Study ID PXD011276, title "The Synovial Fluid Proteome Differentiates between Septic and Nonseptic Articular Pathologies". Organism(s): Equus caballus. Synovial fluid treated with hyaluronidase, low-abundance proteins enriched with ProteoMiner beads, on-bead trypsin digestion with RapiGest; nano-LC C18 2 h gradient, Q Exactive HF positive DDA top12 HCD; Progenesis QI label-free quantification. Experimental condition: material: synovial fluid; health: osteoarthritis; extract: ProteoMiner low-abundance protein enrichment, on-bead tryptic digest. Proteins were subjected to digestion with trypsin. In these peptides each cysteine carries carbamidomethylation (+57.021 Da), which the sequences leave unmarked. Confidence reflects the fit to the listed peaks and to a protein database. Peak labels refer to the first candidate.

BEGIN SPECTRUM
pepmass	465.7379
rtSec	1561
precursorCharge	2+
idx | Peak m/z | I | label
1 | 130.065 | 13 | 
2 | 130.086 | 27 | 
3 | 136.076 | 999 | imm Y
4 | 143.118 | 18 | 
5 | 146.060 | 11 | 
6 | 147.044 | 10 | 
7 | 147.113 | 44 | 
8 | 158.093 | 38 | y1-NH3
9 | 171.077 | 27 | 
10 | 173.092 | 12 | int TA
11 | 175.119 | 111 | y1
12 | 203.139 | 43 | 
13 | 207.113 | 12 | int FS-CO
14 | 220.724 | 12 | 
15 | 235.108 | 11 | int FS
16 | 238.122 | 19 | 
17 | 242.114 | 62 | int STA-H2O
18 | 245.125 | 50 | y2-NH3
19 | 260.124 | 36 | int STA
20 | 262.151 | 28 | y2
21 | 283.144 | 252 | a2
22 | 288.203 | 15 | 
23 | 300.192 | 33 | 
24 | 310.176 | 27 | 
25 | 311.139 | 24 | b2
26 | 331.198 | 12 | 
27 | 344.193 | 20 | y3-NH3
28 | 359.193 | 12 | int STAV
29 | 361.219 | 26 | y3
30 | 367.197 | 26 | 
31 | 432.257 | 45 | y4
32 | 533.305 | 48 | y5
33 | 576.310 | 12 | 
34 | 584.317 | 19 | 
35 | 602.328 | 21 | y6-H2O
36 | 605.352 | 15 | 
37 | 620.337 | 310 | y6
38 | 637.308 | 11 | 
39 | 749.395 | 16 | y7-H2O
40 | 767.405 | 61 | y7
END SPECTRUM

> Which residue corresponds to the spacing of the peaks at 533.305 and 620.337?
Gap 87.032: serine (S), residue mass 87.032.

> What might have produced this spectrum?
YFSTAVSR, 99%

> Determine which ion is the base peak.
For m/z 136.076, the assignment is imm Y: the immonium ion of tyrosine.

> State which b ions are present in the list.
b2.